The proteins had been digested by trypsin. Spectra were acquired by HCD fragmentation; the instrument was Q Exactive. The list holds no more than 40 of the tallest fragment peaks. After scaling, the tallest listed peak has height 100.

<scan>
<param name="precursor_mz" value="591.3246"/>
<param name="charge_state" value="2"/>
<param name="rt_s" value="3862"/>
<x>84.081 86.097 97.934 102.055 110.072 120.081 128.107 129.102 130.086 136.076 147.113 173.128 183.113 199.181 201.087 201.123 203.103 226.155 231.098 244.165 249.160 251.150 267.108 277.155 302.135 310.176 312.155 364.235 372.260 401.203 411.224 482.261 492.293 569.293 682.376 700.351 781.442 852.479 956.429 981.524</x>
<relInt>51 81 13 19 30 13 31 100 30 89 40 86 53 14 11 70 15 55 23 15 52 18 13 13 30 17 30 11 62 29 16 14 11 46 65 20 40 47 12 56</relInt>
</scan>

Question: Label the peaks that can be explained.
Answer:
y1 147.113
y2 310.176
y3 411.224
y4 482.261
y5 569.293
y6 682.376
y7 781.442
y8 852.479
y9 981.524
b2 201.123
b4 401.203
y1-H2O 129.102
y1-NH3 130.086
b2-H2O 183.113
b3-H2O 312.155
a2 173.128
EA internal 201.087
TE-CO internal 203.103
TE internal 231.098
TEA internal 302.135
K-NH3 immonium 84.081
L/I immonium 86.097
E immonium 102.055
Y immonium 136.076

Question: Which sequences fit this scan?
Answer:
#1 VTEAVLSATYK	0.99

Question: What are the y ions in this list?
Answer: y1, y2, y3, y4, y5, y6, y7, y8 and y9.

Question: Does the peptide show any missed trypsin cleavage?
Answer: No, none.

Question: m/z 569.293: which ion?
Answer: The m/z 569.293 peak is y5, meaning the last 5 residues (SATYK), charge 1+.

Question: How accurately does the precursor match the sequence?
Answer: The calculated value is m/z 591.3243, and the resulting error is +0.6 ppm.